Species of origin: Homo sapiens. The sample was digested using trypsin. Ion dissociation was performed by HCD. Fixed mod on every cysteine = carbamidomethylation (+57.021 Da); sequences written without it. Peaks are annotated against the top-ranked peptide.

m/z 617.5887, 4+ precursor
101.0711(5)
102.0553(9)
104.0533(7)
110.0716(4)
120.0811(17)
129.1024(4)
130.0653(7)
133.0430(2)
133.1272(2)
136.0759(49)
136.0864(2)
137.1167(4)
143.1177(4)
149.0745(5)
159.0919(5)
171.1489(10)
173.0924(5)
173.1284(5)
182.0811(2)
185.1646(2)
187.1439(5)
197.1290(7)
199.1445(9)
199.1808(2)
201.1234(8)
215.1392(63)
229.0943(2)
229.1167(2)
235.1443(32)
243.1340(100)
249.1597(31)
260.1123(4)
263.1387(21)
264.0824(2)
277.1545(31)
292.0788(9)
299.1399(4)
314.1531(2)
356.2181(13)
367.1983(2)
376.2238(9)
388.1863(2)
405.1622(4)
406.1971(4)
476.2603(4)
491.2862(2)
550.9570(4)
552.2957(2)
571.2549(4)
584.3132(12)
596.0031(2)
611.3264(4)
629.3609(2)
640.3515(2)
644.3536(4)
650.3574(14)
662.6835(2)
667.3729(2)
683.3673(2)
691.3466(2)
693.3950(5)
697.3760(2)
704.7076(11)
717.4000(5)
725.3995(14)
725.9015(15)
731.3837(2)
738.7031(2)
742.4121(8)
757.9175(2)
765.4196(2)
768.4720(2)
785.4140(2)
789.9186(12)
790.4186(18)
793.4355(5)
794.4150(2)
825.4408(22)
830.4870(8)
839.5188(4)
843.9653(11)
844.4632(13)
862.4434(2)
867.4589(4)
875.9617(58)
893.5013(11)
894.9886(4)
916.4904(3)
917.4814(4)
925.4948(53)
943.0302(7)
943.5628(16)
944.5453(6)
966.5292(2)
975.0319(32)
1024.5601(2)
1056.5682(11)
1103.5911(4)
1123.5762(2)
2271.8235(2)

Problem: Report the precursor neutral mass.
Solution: That works out to 2466.326 Da: (m/z − 1.00728) × 4.

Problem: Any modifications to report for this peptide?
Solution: Yes, the peptide has oxidation on M19.

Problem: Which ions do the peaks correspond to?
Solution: 243.1340 b(2) | 215.1392 a(2) | 875.9617 y(16) 2+ | 925.4948 y(17) 2+ | 136.0759 imm. Y | 975.0319 y(18) 2+ | 235.1443 int(YV-CO) | 277.1545 int(IY) | 249.1597 int(IY-CO) | 825.4408 y(15) 2+ | 263.1387 int(YV) | 790.4186 y(14) 2+ M+1 | 725.9015 y(13) 2+ M+1 | 725.3995 y(13) 2+ | 650.3574 y(18) 3+ | 356.2181 b(3) | 844.4632 y(16)-CH4SO 2+ M+1 | 584.3132 y(16) 3+ | 789.9186 y(14) 2+ | 893.5013 y(17)-CH4SO 2+ | 704.7076 y(19) 3+ | 843.9653 y(16)-CH4SO 2+ | 1056.5682 y(19) 2+ | 171.1489 int(VV-CO) | 199.1445 int(VV) | 376.2238 int(IYV) | 102.0553 imm. E | 201.1234 int(VT) | 742.4121 y(20) 3+ | 197.1290 int(PV) | 943.0302 y(18)-CH4SO 2+ | 104.0533 imm. M | 173.1284 int(VT-CO) | 793.4355 y(15)-CH4SO 2+ | 173.0924 int(TA) | 693.3950 y(13)-CH4SO 2+ | 129.1024 y(1)-H2O | 406.1971 int(EIY) | 571.2549 y(5) | 867.4589 y(16)-NH3 2+ | 916.4904 y(17)-H2O 2+ | 1024.5601 y(19)-CH4SO 2+ | 229.1167 int(EV) | 785.4140 y(21) 3+ | 757.9175 y(14)-CH4SO 2+ | 966.5292 y(18)-NH3 2+ | 1123.5762 y(10) | 388.1863 int(EIY-H2O) | 640.3515 y(11) 2+ | 367.1983 y(3)

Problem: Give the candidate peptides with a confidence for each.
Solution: LEIYVVTAEGLRPVKEVGM(+15.99)YGK
Reliability: 0.99